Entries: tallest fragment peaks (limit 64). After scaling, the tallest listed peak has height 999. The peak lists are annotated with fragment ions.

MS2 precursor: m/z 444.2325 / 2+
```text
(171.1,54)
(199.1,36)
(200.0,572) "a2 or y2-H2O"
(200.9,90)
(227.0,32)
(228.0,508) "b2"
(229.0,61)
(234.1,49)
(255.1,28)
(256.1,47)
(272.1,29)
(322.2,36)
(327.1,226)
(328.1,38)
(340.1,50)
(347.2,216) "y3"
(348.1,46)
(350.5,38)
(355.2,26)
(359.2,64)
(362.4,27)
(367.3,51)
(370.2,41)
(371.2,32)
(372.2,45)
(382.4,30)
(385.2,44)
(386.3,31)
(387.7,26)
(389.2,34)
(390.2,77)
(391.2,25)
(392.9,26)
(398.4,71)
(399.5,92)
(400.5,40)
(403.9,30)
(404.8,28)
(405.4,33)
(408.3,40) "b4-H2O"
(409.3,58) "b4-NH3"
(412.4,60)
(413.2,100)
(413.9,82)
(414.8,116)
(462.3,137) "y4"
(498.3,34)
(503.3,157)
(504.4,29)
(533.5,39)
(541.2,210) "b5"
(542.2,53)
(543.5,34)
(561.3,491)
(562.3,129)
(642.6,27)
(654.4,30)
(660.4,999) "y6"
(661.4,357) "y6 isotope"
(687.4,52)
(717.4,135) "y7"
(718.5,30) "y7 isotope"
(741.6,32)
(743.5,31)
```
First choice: K(+42.01)GTPDEAK (confidence 80%)
Neutral mass: 886.450 Da

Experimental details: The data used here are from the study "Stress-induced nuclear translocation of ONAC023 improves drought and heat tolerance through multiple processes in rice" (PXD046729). Sample origin: Oryza sativa. Sample conditions: strain: Zhonghua 11 (japonica); material: seedlings; extract: anti-FLAG immunoprecipitation, in-gel trypsin digest. Instrument | LTQ Orbitrap Velos. Fragments were measured at unit resolution, so match them within 0.5 m/z.